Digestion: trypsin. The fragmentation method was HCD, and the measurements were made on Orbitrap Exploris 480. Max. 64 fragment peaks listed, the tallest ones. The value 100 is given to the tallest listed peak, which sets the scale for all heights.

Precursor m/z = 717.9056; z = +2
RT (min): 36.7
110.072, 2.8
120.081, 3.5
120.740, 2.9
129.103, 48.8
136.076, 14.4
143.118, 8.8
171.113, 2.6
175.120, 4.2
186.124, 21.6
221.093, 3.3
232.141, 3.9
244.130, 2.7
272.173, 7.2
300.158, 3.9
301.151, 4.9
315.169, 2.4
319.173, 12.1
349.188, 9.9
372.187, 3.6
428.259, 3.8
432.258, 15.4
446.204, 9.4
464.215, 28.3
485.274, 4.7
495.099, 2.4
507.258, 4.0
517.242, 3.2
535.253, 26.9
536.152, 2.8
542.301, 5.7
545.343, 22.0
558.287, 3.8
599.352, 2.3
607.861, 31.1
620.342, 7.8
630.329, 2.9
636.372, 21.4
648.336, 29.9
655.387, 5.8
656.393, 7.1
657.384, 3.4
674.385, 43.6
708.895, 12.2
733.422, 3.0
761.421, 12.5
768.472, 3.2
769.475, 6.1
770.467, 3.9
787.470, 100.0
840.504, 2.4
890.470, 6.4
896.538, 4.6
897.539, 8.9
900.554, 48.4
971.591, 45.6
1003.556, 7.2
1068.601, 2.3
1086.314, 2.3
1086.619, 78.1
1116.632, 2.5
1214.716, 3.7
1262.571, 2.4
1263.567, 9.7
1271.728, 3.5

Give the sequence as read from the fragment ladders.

Precursor (2+) at m/z 717.9056: neutral mass 1433.797 Da.

From a start of water plus a proton (19.018), the y ions read from the C-terminal end:
y1 175.120: +156.102 = R
y2 232.141: +57.021 = G
y3 319.173: +87.032 = S
y4 432.258: +113.085 = L/I
y5 545.343: +113.085 = L/I
y6 674.385: +129.042 = E
y7 787.470: +113.085 = L/I
y8 900.554: +113.084 = L/I
y9 971.591: +71.037 = A
y10 1086.619: +115.028 = D
y11 1214.716: +128.097 = K
y12 1271.728: +57.012 = G
Remainder from the last y ion to MH+: 163.08 = Y

b series, read from the N-terminus, starting from a proton (1.007):
b2 221.093: +220.086 = tentatively G + Y, order unknown
b3 349.188: +128.095 = K
b4 464.215: +115.027 = D
b5 535.253: +71.038 = A
b6 648.336: +113.083 = L/I
b7 761.421: +113.085 = L/I
b8 890.470: +129.049 = E
b9 1003.556: +113.086 = L/I
b10 1116.632: +113.076 = L/I
MH+ less water exceeds the last b ion by 300.16, corresponding to a stretch of undetermined residues

Record: peptide YGKDAILEILSGR, matched; mass 1433.788 Da, calculated. The masses do not tell L from I, so that choice is not read from the ladders.

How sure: 99%
Fragment assignments:
136.076	imm(Y)
175.120	y1+
186.124	GK internal
221.093	b2+
232.141	y2+
244.130	KD internal
300.158	DAI internal
301.151	GKD internal
315.169	KDA internal
319.173	y3+
349.188	b3+
372.187	GKDA internal
432.258	y4+
446.204	b4-H2O+
464.215	b4+
507.258	a5+
517.242	b5-H2O+
535.253	b5+
545.343	y5+
599.352	y11-NH3++
607.861	y11++
620.342	a6+
630.329	b6-H2O+
636.372	y12++
648.336	b6+
674.385	y6+
708.895	parent-H2O++
733.422	a7+
761.421	b7+
787.470	y7+
890.470	b8+
900.554	y8+
971.591	y9+
1003.556	b9+
1068.601	y10-H2O+
1086.619	y10+
1116.632	b10+
1214.716	y11+
1271.728	y12+